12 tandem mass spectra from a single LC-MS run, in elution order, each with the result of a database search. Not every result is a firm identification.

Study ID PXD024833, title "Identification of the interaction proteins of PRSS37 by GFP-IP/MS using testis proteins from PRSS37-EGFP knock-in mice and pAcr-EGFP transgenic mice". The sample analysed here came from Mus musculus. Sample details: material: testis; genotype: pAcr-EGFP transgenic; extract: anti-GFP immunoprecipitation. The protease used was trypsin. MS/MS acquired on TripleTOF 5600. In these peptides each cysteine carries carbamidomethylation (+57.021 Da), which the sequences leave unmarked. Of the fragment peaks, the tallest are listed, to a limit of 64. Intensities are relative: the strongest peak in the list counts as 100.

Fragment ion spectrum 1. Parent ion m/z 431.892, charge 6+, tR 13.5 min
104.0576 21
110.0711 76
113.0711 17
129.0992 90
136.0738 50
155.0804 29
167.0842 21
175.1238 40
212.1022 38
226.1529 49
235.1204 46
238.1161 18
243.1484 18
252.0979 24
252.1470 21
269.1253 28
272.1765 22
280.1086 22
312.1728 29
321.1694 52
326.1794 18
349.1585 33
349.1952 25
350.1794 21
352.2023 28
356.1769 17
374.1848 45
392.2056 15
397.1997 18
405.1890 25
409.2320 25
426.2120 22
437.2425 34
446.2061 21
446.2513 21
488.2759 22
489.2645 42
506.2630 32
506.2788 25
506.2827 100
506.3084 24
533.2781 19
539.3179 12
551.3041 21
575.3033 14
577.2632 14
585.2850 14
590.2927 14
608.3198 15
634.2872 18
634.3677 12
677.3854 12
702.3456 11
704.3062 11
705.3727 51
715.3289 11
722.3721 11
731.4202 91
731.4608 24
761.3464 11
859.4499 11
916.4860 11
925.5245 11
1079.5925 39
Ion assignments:
- 312.1728: y2 +HR
- 409.2320: y3 +P
- 506.2827: y4 +P
- 634.3677: y5 +K
- 731.4202: y6 +P
- 925.5245: y8 +GH
- 1079.5925: y10 +PG
- 243.1484: b3 +GGK
- 374.1848: b4 +M
- 585.2850: b7 +PGG
- 392.2056: y3-NH3
- 488.2759: y4-H2O
- 489.2645: y4-NH3
- 113.0711: b3-H2O(2+)
- 356.1769: b4-H2O
- 397.1997: b9-NH3(2+)
- 212.1022: internal PGG
- 269.1253: internal PGGG
- 110.0711: imm(H)
Shortlist:
#1 GGKMPGGPKPGGGPGM(+15.99)GAPGGHPKPPHR: probable

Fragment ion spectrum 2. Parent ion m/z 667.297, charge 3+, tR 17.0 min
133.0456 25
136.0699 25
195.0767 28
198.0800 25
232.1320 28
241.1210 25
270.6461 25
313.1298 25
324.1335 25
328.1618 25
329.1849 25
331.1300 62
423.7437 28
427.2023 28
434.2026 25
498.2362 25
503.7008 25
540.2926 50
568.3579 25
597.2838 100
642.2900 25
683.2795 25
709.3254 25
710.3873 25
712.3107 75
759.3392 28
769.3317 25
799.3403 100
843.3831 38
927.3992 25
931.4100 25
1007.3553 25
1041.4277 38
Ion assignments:
- 597.2838: y4
- 712.3107: y5 +D
- 799.3403: y6 +S
- 927.3992: y7 +Q
- 1041.4277: y8 +N
- 540.2926: b5
- 270.6461: b5(2+)
- 683.2795: b6-NH3
- 769.3317: b7-H2O
Shortlist:
#1 TRGPQCSTANQSDVCYR: probable

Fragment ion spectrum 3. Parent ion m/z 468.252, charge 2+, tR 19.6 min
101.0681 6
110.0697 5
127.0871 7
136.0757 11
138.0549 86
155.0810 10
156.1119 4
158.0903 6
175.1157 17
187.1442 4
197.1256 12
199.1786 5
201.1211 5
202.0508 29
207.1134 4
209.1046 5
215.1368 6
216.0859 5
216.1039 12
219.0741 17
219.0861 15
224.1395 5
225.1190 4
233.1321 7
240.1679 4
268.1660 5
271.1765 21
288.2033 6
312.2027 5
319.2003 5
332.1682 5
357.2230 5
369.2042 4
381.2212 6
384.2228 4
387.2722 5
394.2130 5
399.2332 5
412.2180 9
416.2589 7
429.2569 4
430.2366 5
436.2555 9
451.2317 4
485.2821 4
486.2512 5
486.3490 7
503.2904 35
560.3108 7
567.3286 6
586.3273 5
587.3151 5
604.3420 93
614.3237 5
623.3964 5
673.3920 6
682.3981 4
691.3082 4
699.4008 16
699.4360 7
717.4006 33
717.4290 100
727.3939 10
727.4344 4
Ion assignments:
- 175.1157: y1 +R
- 288.2033: y2 +I
- 416.2589: y3 +Q
- 503.2904: y4 +S
- 604.3420: y5 +T
- 717.4290: y6 +L
- 332.1682: b3 +AM(+15.99)L
- 158.0903: y1-NH3
- 271.1765: y2-NH3
- 399.2332: y3-NH3
- 485.2821: y4-H2O
- 586.3273: y5-H2O
- 587.3151: y5-NH3
- 699.4008: y6-H2O
- 155.0810: b2-CH4SO
- 268.1660: b3-CH4SO
- 436.2555: precursor-CH4SO(2+)
Shortlist:
#1 AM(+15.99)LTSQIR: confident

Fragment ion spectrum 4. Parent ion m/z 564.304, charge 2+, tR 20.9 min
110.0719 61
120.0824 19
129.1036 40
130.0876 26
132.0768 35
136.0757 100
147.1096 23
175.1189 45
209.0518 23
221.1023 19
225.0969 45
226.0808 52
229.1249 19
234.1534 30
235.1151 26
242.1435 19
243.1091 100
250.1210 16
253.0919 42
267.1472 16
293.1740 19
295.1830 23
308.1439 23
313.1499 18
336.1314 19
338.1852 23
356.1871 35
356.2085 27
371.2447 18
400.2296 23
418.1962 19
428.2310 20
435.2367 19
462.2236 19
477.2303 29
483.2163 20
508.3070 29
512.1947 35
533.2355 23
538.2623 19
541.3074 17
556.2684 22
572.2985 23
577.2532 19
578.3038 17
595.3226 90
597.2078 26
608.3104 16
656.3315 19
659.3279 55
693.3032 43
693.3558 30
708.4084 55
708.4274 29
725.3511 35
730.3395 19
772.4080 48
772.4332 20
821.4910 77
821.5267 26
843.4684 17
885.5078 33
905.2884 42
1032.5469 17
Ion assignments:
- 175.1189: y1 +R
- 435.2367: y3 +M(+15.99)L
- 572.2985: y4 +H
- 659.3279: y5 +S
- 772.4080: y6 +I
- 885.5078: y7 +L
- 243.1091: b2 +NQ
- 356.1871: b3 +L
- 693.3558: b6 +ISH
- 708.4084: y6-CH4SO
- 225.0969: b2-H2O
- 226.0808: b2-NH3
- 338.1852: b3-H2O
- 110.0719: imm(H)
Shortlist:
#1 NQLISHM(+15.99)LR: confident

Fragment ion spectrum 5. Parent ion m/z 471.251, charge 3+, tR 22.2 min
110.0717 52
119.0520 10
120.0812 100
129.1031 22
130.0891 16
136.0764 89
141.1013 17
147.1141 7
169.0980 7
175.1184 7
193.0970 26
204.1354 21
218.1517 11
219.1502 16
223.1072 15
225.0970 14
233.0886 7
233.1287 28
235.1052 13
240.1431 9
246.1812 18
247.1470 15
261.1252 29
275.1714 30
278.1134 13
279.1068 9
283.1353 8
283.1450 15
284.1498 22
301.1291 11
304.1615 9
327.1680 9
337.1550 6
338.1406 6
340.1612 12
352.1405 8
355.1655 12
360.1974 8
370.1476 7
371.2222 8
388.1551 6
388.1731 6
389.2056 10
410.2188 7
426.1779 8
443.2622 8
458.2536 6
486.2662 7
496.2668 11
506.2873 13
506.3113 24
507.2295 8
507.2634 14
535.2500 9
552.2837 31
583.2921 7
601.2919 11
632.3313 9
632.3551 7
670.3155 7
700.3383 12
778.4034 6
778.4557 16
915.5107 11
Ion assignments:
- 147.1141: y1 +K
- 246.1812: y2 +V
- 506.2873: y4 +PY
- 778.4557: y7 +SGK
- 915.5107: y8 +H
- 458.2536: y8(2+)
- 360.1974: y9(3+) +Y
- 583.2921: y10(2+) +S
- 389.2056: y10(3+)
- 247.1470: b2 +VF
- 129.1031: y1-H2O
- 219.1502: a2
- 410.2188: internal HSGK
- 110.0717: imm(H)
- 120.0812: imm(F)
- 136.0764: imm(Y)
Shortlist:
#1 VFSYHSGKPYVK: confident

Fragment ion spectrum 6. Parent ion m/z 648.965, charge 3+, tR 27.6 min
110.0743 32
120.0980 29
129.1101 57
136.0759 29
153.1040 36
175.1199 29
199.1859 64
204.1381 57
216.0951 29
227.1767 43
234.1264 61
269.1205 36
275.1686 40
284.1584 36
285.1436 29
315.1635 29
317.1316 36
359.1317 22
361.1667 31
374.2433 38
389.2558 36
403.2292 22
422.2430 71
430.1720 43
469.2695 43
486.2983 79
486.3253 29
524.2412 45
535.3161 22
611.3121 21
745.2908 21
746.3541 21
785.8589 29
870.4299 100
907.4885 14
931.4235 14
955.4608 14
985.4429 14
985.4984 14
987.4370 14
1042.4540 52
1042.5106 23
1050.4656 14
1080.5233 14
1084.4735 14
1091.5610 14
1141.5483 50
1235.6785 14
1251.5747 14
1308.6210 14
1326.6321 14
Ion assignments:
- 175.1199: y1 +R
- 389.2558: y3 +LT
- 486.2983: y4 +P
- 870.4299: y7 +SCH
- 985.4429: y8 +D
- 1042.4540: y9 +G
- 1141.5483: y10 +V
- 1326.6321: y12 +GQ
- 785.8589: y14(2+) +PM(+15.99)
- 524.2412: y14(3+)
- 469.2695: y4-NH3
- 1251.5747: y11-H2O
- 1308.6210: y12-H2O
- 110.0743: imm(H)
Shortlist:
#1 ICTPM(+15.99)GQVGDSCHPLTR: confident

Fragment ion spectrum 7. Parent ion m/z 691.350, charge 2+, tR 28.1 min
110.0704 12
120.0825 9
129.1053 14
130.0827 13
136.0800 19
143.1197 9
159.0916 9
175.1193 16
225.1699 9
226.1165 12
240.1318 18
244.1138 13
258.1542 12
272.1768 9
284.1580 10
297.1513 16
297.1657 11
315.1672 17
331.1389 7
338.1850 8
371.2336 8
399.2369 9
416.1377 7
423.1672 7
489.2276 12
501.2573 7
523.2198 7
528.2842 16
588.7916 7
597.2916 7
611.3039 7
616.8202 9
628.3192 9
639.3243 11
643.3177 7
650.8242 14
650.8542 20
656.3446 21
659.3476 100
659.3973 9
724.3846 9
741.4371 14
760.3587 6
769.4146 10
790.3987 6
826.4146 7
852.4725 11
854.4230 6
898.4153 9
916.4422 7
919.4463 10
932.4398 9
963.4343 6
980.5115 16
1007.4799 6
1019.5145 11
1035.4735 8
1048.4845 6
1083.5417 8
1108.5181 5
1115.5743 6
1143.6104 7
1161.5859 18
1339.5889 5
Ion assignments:
- 175.1193: y1 +R
- 338.1850: y2 +Y
- 854.4230: y6
- 399.2369: b3 +RLE
- 528.2842: b4 +E
- 656.3446: b5 +Q
- 769.4146: b6 +L
- 916.4422: b7 +M(+15.99)
- 371.2336: a3
- 659.3476: precursor-CH4SO(2+)
Shortlist:
#1 RLEEQLM(+15.99)QYR: probable

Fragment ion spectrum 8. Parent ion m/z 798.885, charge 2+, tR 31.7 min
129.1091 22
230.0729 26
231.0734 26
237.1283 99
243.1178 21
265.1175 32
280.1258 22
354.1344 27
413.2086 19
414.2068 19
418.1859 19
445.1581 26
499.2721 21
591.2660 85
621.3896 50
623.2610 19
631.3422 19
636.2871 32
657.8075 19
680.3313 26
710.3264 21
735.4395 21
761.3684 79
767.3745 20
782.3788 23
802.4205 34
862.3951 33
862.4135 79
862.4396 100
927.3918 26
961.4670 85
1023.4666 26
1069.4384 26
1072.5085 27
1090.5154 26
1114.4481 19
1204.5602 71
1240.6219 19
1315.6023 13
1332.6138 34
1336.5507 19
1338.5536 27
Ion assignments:
- 591.2660: y5
- 761.3684: y7 +GL
- 862.4135: y8 +T
- 961.4670: y9 +V
- 1090.5154: y10 +E
- 1204.5602: y11 +N
- 1332.6138: y12 +Q
- 265.1175: b2 +TY
- 414.2068: y4-NH3
- 1072.5085: y10-H2O
- 1315.6023: y12-NH3
- 657.8075: y12-H2O(2+)
Shortlist:
#1 TYQNEVTGLCAQGR: probable

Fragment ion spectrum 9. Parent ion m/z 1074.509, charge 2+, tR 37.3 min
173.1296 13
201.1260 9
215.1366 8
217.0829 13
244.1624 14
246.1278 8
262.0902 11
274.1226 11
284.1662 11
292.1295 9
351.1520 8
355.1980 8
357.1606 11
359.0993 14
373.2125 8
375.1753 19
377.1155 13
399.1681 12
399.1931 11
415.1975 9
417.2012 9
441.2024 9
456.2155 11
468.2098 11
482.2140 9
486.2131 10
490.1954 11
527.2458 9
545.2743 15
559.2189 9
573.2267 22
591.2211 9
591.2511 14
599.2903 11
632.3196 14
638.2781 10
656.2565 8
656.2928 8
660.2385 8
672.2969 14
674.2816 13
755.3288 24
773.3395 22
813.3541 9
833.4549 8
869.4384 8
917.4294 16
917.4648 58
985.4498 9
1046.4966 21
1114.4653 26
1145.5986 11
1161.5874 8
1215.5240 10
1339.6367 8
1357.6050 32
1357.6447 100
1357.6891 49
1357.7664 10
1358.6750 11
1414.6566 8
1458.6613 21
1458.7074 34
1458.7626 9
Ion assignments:
- 244.1624: y2 +PK
- 373.2125: y3 +E
- 632.3196: y6 +STA
- 917.4648: y9 +PST
- 1046.4966: y10 +E
- 1145.5986: y11 +V
- 1357.6447: y13 +PD
- 1458.7074: y14 +T
- 201.1260: b2 +TV
- 417.2012: b4 +DT
- 355.1980: y3-H2O
- 1339.6367: y13-H2O
- 399.1931: b4-H2O
- 559.2189: b5-H2O
- 672.2969: b6-H2O
- 773.3395: b7-H2O
- 985.4498: b9-H2O
- 173.1296: a2
- 357.1606: internal TCL-H2O
- 375.1753: internal TCL
- 377.1155: internal DTC
- 441.2024: internal PDVE
Shortlist:
#1 TVDTCLTPDVEPSTSTAEPK: probable

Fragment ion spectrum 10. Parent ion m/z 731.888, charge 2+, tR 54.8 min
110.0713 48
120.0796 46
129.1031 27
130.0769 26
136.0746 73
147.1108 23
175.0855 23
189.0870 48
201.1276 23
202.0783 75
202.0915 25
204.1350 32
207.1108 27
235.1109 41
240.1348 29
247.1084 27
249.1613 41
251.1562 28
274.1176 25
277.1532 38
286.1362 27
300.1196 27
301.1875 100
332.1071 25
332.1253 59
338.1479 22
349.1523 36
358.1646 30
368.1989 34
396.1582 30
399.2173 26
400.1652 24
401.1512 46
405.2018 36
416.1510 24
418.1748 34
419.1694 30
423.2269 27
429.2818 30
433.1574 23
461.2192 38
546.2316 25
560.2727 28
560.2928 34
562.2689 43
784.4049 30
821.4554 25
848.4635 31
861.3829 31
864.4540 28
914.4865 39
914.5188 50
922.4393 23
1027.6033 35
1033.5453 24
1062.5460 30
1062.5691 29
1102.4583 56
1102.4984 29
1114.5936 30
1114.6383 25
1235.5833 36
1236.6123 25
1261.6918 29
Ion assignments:
- 147.1108: y1 +K
- 423.2269: y3 +EF
- 560.2727: y4 +H
- 914.5188: y7 +LQL
- 1027.6033: y8 +I
- 1114.6383: y9 +S
- 1261.6918: y10 +F
- 202.0783: b2 +SN
- 349.1523: b3 +F
- 129.1031: y1-H2O
- 277.1532: y2-NH3
- 784.4049: y6-NH3
- 332.1253: b3-NH3
- 418.1748: b4-H2O
- 110.0713: imm(H)
- 120.0796: imm(F)
Shortlist:
#1 SNFSILQLHEFK: confident

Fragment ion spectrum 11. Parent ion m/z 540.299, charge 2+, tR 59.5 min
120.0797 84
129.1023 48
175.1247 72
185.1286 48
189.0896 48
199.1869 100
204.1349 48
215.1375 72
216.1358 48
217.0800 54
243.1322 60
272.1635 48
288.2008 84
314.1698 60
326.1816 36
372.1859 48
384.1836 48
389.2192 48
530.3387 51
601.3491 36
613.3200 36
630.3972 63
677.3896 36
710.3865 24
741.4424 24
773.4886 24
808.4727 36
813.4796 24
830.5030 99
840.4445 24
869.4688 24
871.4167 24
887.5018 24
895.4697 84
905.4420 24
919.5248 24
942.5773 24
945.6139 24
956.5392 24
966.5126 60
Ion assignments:
- 288.2008: y2 +LR
- 530.3387: y4 +LE
- 677.3896: y5 +F
- 895.4697: y7 +SM
- 966.5126: y8 +A
- 185.1286: b2 +LA
- 272.1635: b3 +S
- 120.0797: imm(F)
Shortlist:
#1 LASMFLELR: confident

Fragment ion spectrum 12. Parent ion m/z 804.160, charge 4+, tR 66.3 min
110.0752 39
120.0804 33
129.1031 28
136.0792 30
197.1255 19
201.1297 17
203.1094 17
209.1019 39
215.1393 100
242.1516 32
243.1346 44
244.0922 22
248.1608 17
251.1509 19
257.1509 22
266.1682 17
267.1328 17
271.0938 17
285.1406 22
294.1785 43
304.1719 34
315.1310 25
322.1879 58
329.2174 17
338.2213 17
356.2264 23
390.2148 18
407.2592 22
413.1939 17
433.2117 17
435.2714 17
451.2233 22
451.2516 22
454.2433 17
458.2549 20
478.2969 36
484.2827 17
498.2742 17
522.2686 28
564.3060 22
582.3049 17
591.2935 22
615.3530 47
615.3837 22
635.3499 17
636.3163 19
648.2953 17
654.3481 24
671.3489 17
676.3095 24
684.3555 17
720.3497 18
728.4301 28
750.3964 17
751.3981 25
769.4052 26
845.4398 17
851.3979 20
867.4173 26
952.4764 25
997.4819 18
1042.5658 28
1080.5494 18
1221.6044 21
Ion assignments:
- 294.1785: y2 +FK
- 407.2592: y3 +I
- 478.2969: y4 +A
- 615.3530: y5 +H
- 728.4301: y6 +I
- 1042.5658: y9 +NAE
- 243.1346: b2 +EI
- 484.2827: b4 +IQ
- 684.3555: b11(2+)
- 129.1031: y1-H2O
- 750.3964: b6-H2O
- 1221.6044: b10-H2O
- 215.1393: a2
- 322.1879: internal IHA
- 413.1939: internal QFH
- 435.2714: internal IHAI
- 120.0804: imm(F)
Shortlist:
#1 EIIQFHKDIDQMLVNAM(+15.99)ENAEIHAIFK: possible
#2 EIIQFHKDIDQM(+15.99)LVNAMENAEIHAIFK: possible